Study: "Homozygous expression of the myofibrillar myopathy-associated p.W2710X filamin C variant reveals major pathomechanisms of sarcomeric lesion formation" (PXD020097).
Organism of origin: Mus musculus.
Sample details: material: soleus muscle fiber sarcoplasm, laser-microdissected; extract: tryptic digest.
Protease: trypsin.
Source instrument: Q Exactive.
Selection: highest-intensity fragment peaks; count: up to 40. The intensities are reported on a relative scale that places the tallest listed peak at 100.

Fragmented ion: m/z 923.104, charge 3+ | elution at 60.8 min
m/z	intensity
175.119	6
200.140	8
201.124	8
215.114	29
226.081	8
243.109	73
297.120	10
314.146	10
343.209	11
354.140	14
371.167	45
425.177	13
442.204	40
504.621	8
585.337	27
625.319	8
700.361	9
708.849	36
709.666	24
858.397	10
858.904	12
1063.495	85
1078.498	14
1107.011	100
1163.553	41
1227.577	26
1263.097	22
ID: [Carbamidomethyl]-NAAGAISPPSEPSDAITC[Carbamidomethyl]RDDLEAPR
Est. probability: 0.35
Lower-ranked matches: none of these (0.65)
Observed mass: 2766.290 Da
Assigned peaks: 175.12 -> y(1), 201.12 -> internal IS, 215.11 -> a(2), 226.08 -> b(2)-17, 243.11 -> b(2), 297.12 -> b(3)-17, 314.15 -> b(3), 343.21 -> y(3), 354.14 -> b(4)-17, 371.17 -> b(4), 425.18 -> b(5)-17, 442.20 -> b(5), 585.34 -> y(5), 700.36 -> y(6), 708.85 -> y(12)(2+), 858.40 -> y(15)(2+), 858.90 -> y(15)(2+) isotope, 1063.50 -> y(19)(2+), 1107.01 -> y(20)(2+), 1163.55 -> y(21)(2+), 1227.58 -> y(23)(2+), 1263.10 -> y(24)(2+)